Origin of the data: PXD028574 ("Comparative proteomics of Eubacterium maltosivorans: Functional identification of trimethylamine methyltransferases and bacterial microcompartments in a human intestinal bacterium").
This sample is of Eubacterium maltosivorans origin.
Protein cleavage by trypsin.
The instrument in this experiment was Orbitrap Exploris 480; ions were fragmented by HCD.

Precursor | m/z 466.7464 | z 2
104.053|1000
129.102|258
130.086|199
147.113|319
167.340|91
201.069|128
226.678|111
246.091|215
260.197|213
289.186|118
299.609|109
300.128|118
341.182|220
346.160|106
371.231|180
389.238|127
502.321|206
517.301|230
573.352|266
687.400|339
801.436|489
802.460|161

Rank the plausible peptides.
MNNAIELK - 0.99

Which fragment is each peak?
104.053 Imm-M, 129.102 y1-H2O, 130.086 y1-NH3, 147.113 y1, 246.091 b2, 260.197 y2, 300.128 internal-NNA, 371.231 y3-H2O, 389.238 y3, 502.321 y4, 573.352 y5, 687.400 y6, 801.436 y7

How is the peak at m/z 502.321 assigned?
m/z 502.321 = y4; the last 4 residues (IELK), charge 1+.

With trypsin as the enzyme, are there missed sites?
None.

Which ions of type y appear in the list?
y1, y2, y3, y4, y5, y6 and y7.